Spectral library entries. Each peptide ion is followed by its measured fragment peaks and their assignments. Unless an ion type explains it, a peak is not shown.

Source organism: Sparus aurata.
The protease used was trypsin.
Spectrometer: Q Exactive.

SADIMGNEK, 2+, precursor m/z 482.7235
84.0448 [7.9] <imm E-H2O>
84.0811 [19.4] <imm K-NH3>
86.0968 [54.6] <imm L/I>
87.0557 [16.2] <imm N>
88.0397 [11.6] <imm D>
101.1074 [2.2] <imm K>
102.0552 [4.1] <imm E>
104.0532 [9.4] <imm M>
129.1020 [22.0] <y1-H2O>
130.0861 [8.8] <y1-NH3>
131.0812 [100.0] <a2>
147.1123 [14.6] <y1>
159.0760 [53.7] <b2>
172.0709 [3.9] <int(GN)>
201.1228 [23.3] <int(DI-CO)>
229.1176 [6.5] <int(DI)>
244.0917 [3.9] <int(NE)>
258.1441 [6.2] <y2-H2O>
274.1024 [52.1] <b3>
276.1543 [5.1] <y2>
301.1129 [4.7] <int(GNE)>
303.1106 [6.5] <int(MGN)>
372.1863 [2.5] <y3-H2O>
373.1698 [3.6] <y3-NH3>
390.1963 [6.2] <y3>
430.1924 [2.5] <y4-NH3>
432.1537 [5.3] <int(MGNE)>
447.2180 [26.6] <y4>
578.2587 [37.3] <y5>
691.3414 [6.9] <y6>
806.3651 [6.6] <y7>
Posterior probability: 0.99

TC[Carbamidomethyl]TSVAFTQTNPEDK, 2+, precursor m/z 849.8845
262.0858 [59.7] <b2>
488.2353 [78.5] <y4>
602.2780 [22.6] <y5>
703.3278 [29.6] <y6>
932.4322 [72.6] <y8>
1079.4974 [53.5] <y9>
1150.5341 [100.0] <y10>
Posterior probability: 0.99